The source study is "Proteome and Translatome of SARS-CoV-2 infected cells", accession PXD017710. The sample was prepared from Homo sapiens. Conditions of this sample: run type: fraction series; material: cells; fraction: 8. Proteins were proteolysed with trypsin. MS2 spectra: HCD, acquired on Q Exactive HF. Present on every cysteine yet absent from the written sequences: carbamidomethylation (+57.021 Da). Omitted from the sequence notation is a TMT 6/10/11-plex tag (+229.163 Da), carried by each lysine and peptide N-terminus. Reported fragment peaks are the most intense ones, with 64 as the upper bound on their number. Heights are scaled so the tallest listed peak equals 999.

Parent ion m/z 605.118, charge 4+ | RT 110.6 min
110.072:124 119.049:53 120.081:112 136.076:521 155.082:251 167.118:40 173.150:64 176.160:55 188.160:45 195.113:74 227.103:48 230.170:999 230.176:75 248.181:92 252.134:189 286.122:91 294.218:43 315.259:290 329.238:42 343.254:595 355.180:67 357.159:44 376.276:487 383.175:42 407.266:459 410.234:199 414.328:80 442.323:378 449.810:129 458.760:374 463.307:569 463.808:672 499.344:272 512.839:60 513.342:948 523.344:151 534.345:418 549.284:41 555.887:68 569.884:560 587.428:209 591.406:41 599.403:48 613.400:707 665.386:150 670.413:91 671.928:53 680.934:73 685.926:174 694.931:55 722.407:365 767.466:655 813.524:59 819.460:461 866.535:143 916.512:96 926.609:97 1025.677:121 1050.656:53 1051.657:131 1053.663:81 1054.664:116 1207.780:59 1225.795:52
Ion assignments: y1 +K = 376.28 | y2 +S = 463.31 | y3 +A = 534.35 | y4 +M = 665.39 | y5 +G = 722.41 | y6 +P = 819.46 | y6++ = 410.23 | y7 +P = 916.51 | y7++ = 458.76 | b1 +K = 587.43 | b1++ = 294.22 | b3 +PE = 813.52 | b3++ = 407.27 | b4 +L = 926.61 | b4++ = 463.81 | b5 +V = 1025.68 | b5++ = 513.34 | b6++ +I = 569.88 | b7 +S = 1225.80 | b7++ = 613.40 | b8++ +Y = 694.93 | b7-H2O = 1207.78 | b8-H2O++ = 685.93 | internal PG = 155.08 | internal PP-CO = 167.12 | internal PP = 195.11 | internal PE = 227.10 | internal PPG = 252.13 | internal PGM = 286.12 | internal PGMA = 357.16 | internal PPGM = 383.18 | Imm-Y = 136.08 | cleaved tag = 230.17
Proposed peptide: KPELVISYLPPGMASK
P(correct): 0.99
Also possible: none
Explained intensity: 69% | Cleavages seen: 14 of 15 | Taxon: Homo sapiens | Observed mass: 2416.443 Da